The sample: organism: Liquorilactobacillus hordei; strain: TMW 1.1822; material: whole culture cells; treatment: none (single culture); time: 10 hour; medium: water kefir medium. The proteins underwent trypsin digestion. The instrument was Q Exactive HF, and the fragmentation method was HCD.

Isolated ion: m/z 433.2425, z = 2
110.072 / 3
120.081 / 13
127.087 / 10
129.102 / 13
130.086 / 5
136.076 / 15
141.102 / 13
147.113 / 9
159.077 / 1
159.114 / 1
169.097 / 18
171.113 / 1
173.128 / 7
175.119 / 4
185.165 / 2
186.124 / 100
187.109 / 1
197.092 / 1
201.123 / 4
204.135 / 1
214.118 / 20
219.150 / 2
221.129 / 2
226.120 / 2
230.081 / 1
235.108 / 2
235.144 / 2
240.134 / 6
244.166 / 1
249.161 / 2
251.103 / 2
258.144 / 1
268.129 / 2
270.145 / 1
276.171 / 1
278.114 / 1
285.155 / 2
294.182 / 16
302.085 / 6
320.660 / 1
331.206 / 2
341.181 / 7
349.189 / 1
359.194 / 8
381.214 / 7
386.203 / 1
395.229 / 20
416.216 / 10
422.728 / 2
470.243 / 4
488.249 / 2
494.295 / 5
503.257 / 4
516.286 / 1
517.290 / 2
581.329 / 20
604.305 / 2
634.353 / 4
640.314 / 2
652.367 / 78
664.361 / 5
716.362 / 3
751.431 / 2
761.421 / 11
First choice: NVASVTFK (almost certain, 99%)
Chemical formula: C39H64N10O12 | Calculated monoisotopic mass: 864.4705 Da | Precursor mass error: -0.1 ppm | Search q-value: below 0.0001 | Protein match: BMP family ABC transporter substrate-binding protein (BSQ49_11380, A0A3Q8CY96) | Precursor neutral mass: 864.470 Da
Fragment assignments:
147.113	y1
294.182	y2
395.229	y3
494.295	y4
581.329	y5
652.367	y6
751.431	y7
214.118	b2
285.155	b3
129.102	y1-H2O
130.086	y1-NH3
276.171	y2-H2O
634.353	y6-H2O
197.092	b2-NH3
268.129	b3-NH3
186.124	a2
159.077	internal AS
159.114	internal SV-CO
169.097	internal SV-H2O
171.113	internal VA
173.128	internal VT-CO
187.109	internal SV
201.123	internal VT
240.134	internal VAS-H2O
258.144	internal VAS
359.194	internal ASVT
120.081	imm(F)